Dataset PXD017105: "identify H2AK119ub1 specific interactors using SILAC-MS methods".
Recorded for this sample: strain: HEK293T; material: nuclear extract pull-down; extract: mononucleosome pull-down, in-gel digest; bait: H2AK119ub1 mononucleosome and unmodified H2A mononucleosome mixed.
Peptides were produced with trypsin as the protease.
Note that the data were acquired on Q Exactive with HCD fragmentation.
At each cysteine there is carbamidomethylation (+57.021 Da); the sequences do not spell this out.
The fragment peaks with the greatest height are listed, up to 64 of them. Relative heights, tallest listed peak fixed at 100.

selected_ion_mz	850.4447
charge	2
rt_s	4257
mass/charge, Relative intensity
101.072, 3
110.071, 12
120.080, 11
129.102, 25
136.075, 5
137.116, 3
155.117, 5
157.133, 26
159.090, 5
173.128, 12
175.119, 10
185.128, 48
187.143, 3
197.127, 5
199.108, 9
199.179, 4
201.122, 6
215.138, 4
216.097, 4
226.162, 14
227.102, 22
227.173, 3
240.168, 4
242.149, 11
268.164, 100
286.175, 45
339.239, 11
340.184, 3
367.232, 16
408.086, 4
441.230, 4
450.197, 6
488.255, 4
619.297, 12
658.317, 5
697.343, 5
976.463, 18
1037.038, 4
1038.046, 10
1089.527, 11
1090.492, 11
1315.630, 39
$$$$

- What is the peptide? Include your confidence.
  ALTVPELTQQMFDAK[+8.0142] (99%)

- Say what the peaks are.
  101.072 = Imm-Q, 120.080 = Imm-F, 137.116 = y1-H2O, 157.133 = a2, 173.128 = int. TV-CO, 185.128 = b2, 187.143 = int. LT-CO, 197.127 = int. VP, 199.108 = int. PE-CO, 201.122 = int. TV, 215.138 = int. LT, 226.162 = y2, 227.102 = int. PE, 268.164 = b3-H2O, 286.175 = b3, 340.184 = int. PEL, 367.232 = b4-H2O, 441.230 = int. PELT, 488.255 = y4, 619.297 = y5, 658.317 = y11++, 697.343 = int. PELTQQ, 976.463 = y8, 1089.527 = y9, 1315.630 = y11

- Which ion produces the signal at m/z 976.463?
  Ion: y8. m/z: 976.463. Corresponds to the last 8 residues (TQQMFDAK), charge 1+.

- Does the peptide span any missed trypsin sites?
  None.

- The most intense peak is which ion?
  That's b3-H2O at m/z 268.164, in other words the first 3 residues (ALT), charge 1+ after loss of water.

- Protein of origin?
  Tubulin beta-3 chain (TUBB3, Q13509), residues 283 to 297; the same sequence is also encoded elsewhere (other genes: 2).